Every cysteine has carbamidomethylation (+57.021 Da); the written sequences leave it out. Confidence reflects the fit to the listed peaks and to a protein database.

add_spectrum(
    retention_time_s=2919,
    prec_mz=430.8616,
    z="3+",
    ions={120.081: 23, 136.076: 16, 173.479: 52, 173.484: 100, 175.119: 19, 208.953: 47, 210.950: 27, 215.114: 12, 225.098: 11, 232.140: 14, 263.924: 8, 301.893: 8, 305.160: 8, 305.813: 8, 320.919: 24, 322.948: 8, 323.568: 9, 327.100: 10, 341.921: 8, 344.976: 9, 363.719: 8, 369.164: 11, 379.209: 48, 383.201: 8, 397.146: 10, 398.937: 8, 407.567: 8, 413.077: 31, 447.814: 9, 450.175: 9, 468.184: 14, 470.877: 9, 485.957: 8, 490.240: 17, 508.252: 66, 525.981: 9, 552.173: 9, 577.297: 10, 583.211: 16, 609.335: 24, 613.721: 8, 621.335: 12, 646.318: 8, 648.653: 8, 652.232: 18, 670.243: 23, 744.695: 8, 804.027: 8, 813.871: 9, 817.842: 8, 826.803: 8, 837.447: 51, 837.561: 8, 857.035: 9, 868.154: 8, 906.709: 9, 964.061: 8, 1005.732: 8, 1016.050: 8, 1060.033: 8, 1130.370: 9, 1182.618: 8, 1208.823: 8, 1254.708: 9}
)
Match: HSN[Deamidated]GADSLEFGR (fairly high, 95%)
Calculated mass: 1289.5636 Da; Matched intensity: 31%; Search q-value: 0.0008; Measured neutral mass: 1289.563 Da
Explained peaks: 120.081 = imm(F); 175.119 = y1; 215.114 = y2-17; 225.098 = b2; 232.140 = y2; 379.209 = y3; 397.146 = b4; 450.175 = b5-18; 468.184 = b5; 490.240 = y4-18; 508.252 = y4; 583.211 = b6; 621.335 = y5; 652.232 = b7-18; 670.243 = b7

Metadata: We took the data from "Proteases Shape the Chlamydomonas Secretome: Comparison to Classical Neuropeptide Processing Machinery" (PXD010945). Sample from Chlamydomonas reinhardtii. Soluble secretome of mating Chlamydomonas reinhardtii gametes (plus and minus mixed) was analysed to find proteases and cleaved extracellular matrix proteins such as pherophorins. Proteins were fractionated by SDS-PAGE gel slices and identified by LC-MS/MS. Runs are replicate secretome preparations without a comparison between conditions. Sample details: material: soluble secretome of mating gametes; extract: SDS-PAGE gel slice, tryptic digest. The protein sample was treated with trypsin for digestion. The instrument in this experiment was Orbitrap Fusion; ions were fragmented by HCD.